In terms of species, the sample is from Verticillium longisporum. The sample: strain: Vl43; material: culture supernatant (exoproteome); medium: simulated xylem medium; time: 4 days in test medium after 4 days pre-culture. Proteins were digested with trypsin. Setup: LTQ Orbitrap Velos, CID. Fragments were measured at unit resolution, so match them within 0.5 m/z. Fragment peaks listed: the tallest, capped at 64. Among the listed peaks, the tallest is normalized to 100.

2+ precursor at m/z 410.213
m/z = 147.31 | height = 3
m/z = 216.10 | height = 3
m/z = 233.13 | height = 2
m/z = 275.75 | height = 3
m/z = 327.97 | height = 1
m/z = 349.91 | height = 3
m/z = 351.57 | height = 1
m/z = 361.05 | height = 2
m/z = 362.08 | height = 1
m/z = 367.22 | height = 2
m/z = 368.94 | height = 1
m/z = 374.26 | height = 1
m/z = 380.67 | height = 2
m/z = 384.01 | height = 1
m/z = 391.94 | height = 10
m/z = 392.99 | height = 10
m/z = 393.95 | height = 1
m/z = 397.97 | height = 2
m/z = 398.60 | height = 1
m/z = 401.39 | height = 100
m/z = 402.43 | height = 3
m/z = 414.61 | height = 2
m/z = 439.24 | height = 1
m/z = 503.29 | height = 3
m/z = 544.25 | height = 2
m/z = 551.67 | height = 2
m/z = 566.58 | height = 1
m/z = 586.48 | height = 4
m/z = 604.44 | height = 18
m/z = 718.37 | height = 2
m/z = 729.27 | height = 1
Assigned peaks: {"y1": 147.31, "b2": 216.10, "precursor-H2O^2": 401.39, "y4": 503.29, "b5": 544.25, "y5": 604.44}
Best match: TNTQVEK
Match confidence: probable
Runners-up: nothing close
Chemical formula: C33H58N10O14
Theoretical neutral mass: 818.4134 Da
Neutral mass: 818.411 Da
Order taken from the database: T1-N2, Q4-V5